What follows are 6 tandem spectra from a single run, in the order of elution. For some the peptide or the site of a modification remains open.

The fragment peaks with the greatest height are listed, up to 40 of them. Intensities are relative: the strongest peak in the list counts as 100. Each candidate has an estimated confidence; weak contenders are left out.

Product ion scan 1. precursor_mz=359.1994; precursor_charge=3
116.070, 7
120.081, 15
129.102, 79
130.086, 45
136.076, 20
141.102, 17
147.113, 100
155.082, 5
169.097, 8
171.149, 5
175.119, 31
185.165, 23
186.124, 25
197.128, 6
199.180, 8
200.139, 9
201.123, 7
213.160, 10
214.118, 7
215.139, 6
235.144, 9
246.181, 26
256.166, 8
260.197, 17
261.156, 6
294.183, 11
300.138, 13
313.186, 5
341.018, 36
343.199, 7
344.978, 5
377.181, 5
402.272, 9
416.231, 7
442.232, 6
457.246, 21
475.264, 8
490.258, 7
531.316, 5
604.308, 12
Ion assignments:
147.113  y1
246.181  y2
402.272  y4
531.316  y5
416.231  b3
129.102  y1-H2O
130.086  y1-NH3
300.138  b2-NH3
256.166  GVV internal
Proposed sequence: MK(cam)VEEGVVK (prob. 0.55); or (cam)-MKVEEGVVK (prob. 0.15); or M(cam)KVEEGVVK (prob. 0.05)

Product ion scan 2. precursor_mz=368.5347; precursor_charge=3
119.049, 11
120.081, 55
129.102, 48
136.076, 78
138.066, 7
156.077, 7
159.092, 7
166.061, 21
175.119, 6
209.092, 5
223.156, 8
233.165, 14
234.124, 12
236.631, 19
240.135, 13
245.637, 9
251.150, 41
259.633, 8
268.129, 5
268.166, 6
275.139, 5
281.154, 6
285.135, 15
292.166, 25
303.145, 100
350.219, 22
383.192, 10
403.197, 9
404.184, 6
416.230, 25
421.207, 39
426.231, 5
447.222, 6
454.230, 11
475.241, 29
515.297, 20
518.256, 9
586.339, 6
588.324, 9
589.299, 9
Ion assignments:
303.145  y2
416.230  y3
515.297  y4
586.339  y5
292.166  b2
421.207  b3
518.256  b4
259.633  b4^2
589.299  b5
285.135  y2-H2O
275.139  b2-NH3
403.197  b3-H2O
404.184  b3-NH3
223.156  IH-CO internal
251.150  IH internal
268.166  PAV internal
350.219  VIH internal
120.081  immonium F
136.076  immonium Y
Proposed sequence: YKEPAVIHF (prob. 0.99)

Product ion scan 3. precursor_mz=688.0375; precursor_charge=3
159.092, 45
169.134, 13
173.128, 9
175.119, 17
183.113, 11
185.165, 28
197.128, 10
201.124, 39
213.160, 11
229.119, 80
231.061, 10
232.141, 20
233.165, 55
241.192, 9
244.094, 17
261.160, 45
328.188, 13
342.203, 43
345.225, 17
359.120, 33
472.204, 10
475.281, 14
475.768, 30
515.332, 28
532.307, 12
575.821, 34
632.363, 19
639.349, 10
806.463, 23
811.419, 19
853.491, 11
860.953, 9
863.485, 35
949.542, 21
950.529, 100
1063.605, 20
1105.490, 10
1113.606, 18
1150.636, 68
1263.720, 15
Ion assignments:
175.119  y1
232.141  y2
345.225  y3
515.332  y5
806.463  y7
863.485  y8
475.768  y9^2
1063.605  y10
532.307  y10^2
1150.636  y11
575.821  y11^2
1263.720  y12
632.363  y12^2
811.419  y15^2
860.953  y16^2
229.119  b2
342.203  b3
201.124  a2
185.165  LV-CO internal
213.160  LV internal
231.061  DD internal
244.094  DQ internal
328.188  DLV internal
359.120  DDQ internal
472.204  DDQI internal
Proposed sequence: IDLVDDQISLSGPH(cam)GIIGR (prob. 0.75)

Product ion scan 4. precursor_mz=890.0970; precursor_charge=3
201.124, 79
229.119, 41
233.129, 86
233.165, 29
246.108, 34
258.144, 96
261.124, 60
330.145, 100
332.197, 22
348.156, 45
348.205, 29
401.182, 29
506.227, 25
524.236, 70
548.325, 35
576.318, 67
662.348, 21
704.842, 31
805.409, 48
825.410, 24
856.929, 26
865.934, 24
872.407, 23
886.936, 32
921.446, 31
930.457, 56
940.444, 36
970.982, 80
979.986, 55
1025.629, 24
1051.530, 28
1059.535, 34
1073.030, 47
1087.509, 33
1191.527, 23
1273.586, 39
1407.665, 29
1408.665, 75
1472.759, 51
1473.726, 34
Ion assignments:
524.236  y5
1408.665  y12
704.842  y12^2
229.119  b2
576.318  b5
1472.759  b13
805.409  b14^2
886.936  b15^2
930.457  b16^2
979.986  b17^2
1073.030  b18^2
246.108  y3-H2O
506.227  y5-H2O
921.446  b16-H2O^2
970.982  b17-H2O^2
1273.586  b22-NH3^2
201.124  a2
548.325  a5
233.129  PY-CO internal
261.124  PY internal
330.145  PYS-H2O internal
348.156  PYS internal
348.205  PLH internal
Proposed sequence: VEPLHPDQDQTLVHYSVWPYSAS (prob. 0.90)

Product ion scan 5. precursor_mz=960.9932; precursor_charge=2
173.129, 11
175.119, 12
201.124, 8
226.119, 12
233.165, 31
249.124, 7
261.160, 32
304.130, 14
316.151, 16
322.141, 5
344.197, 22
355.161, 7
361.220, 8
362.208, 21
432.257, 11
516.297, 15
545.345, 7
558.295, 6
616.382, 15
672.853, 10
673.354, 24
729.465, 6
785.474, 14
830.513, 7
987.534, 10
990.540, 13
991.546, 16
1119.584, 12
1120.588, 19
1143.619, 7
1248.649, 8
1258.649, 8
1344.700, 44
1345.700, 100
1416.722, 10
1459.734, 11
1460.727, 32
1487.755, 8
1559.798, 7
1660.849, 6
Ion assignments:
175.119  y1
361.220  y3
432.257  y4
545.345  y5
616.382  y6
729.465  y7
830.513  y8
990.540  y9
1119.584  y10
1248.649  y11
1345.700  y12
1460.727  y13
1559.798  y14
1660.849  y15
261.160  b2
362.208  b3
673.354  b6
344.197  b3-H2O
558.295  b5-H2O
233.165  a2
173.129  TV-CO internal
201.124  TV internal
249.124  FT internal
316.151  TVD internal
Proposed sequence: LFTVDPQ(deam)EC(cam)TIALASVR (prob. 0.55); or LFTVDPQEC(cam)TIALASVR with an M+1 precursor (prob. 0.35)

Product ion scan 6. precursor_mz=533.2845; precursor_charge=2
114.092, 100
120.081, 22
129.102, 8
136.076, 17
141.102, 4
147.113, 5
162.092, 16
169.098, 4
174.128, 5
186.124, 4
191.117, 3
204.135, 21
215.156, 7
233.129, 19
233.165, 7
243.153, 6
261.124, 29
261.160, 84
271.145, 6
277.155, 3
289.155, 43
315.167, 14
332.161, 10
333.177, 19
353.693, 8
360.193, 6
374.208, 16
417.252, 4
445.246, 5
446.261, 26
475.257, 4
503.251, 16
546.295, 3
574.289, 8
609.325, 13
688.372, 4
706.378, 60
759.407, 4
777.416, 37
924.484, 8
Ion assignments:
147.113  y1
204.135  y2
333.177  y3
446.261  y4
609.325  y5
706.378  y6
353.693  y6^2
777.416  y7
924.484  y8
289.155  b2
360.193  b3
129.102  y1-H2O
186.124  y2-H2O
315.167  y3-H2O
688.372  y6-H2O
759.407  y7-H2O
271.145  b2-H2O
114.092  a1
261.160  a2
141.102  AP-CO internal
169.098  AP internal
233.129  PY-CO internal
261.124  PY internal
277.155  YL internal
332.161  APY internal
374.208  PYL internal
445.246  APYL internal
503.251  PYLE internal
120.081  immonium F
136.076  immonium Y
Proposed sequence: (ac)-VFAPYLEGK (prob. 0.80)

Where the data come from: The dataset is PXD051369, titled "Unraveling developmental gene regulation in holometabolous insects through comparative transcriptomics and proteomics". Source species: Bombyx mori. The sample: material: whole animal; time: egg, freshly laid (white); stage: egg. The protease here was trypsin. The measurements used Orbitrap Exploris 480 as the mass spectrometer and HCD for fragmentation.